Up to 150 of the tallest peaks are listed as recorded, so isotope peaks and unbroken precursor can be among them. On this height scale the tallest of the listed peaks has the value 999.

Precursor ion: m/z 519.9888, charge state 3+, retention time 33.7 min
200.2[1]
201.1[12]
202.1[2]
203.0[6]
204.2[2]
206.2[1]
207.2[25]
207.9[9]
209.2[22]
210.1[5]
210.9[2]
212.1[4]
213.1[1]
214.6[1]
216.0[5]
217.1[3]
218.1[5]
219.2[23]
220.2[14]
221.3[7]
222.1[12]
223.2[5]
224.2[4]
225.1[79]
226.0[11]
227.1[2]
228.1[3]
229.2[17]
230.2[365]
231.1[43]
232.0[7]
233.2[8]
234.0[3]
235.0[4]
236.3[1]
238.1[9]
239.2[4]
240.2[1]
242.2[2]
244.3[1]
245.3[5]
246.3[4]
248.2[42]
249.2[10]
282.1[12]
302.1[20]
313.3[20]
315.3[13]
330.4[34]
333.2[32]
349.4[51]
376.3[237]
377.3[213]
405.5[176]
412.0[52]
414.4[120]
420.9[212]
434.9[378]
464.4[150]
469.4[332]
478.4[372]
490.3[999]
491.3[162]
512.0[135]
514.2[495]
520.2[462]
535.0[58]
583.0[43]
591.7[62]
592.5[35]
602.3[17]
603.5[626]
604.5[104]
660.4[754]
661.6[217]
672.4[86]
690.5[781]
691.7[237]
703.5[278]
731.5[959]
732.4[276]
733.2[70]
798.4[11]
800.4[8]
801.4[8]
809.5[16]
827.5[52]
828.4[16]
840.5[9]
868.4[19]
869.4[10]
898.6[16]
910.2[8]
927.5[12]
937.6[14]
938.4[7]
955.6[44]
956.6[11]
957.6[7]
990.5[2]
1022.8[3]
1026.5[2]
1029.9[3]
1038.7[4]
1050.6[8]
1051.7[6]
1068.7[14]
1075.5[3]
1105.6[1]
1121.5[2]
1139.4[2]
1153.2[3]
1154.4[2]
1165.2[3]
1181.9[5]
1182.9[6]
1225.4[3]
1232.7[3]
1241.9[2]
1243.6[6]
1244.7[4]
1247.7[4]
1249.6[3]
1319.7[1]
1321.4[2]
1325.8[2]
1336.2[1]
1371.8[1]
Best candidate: [+229.1629]-FILGAHSINK[+229.1629] - firm
Modified residues: a TMT 6/10/11-plex tag on the N-terminus and a TMT 6/10/11-plex tag on K10 | Calculated mass: 1556.9444 Da | Precursor mass error: +0.1 ppm | Intensity explained: 71% | Protein match: Granzyme A (Gzma, P11032) | Residues: 78-87 | Species: Mus musculus | Order not shown by the fragments: F1-G4, S7-N9
Ions assigned: 376.3: y1+ | 690.5: y4+ | 827.5: y5+ | 414.4: y5++ | 660.4: b4+ | 731.5: b5+ | 434.9: b6++ | 672.4: y4-H2O+ | 405.5: y5-H2O++ | 349.4: a1+ | 703.5: a5+ | 469.4: b7-H2O++ or y7-H2O++ | 478.4: y7++ or b7++ | 490.3: y2+ or b2+ | 603.5: y3+ or b3+ | 514.2: p-H2O+++ | 661.6: b4+ iso1 | 691.7: y4+ iso1 | 732.4: b5+ iso1 | 828.4: y5+ iso1

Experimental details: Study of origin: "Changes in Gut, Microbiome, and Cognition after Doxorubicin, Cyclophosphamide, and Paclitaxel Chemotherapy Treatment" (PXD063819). Organism: Mus musculus. Mice were treated with chemotherapy (doxorubicin, cyclophosphamide and paclitaxel) to relate intestinal inflammation, gut microbiome changes and cognitive changes. Proteins were quantified in one TMT multiplex combining treated and control samples, split into basic-pH super-fractions. Enzyme: trypsin. Instrument = Orbitrap Eclipse. MS2 resolution: low (0.5 m/z tolerance).